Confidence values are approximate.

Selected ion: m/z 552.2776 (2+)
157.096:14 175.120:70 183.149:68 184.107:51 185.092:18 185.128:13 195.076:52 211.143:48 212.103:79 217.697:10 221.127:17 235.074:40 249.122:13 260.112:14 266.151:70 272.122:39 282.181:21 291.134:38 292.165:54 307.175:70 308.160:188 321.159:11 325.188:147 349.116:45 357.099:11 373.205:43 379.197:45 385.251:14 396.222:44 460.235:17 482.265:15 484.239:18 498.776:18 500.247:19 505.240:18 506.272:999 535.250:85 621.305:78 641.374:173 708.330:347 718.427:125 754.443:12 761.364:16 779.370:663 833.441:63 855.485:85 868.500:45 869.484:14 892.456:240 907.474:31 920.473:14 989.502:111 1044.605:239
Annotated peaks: 175.120 [y1], 183.149 [int PL-CO], 184.107 [a2], 185.128 [int LA], 195.076 [b2-NH3], 211.143 [int PL], 212.103 [b2], 282.181 [int PLA], 307.175 [b3-H2O], 308.160 [b3-NH3], 321.159 [y2-NH3], 325.188 [b3], 379.197 [b4-NH3], 396.222 [b4], 484.239 [int PLASD], 506.272 [y4], 621.305 [y5], 708.330 [y6], 761.364 [y7-H2O], 779.370 [y7], 892.456 [y8], 989.502 [y9]
ID: NPLASDPAYR - 99%
Molecular formula: C48H74N14O16 | Theoretical neutral mass: 1102.5407 Da | Mass error: -0.1 ppm | Cleavages seen: 7 of 9 | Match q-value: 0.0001 | From protein: Dynein axonemal assembly factor 1 homolog (LOC113499323, A0A7E5W4K1) | Position in protein: 309-318 | Species: Trichoplusia ni

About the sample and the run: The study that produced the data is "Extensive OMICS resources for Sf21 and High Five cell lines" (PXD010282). Organisms in this study: Spodoptera frugiperda and Trichoplusia ni. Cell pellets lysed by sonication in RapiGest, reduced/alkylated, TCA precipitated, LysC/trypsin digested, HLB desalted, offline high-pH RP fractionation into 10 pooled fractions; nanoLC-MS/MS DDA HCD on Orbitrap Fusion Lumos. Recorded for this sample: strain: High Five; material: cells; extract: tryptic peptides, high pH reversed-phase prefractionated; method: MaxQuant Andromeda peak list, HCD FTMS. Digested with trypsin. Fragment m/z values are singly charged equivalents where a charge could be assigned, and as recorded otherwise.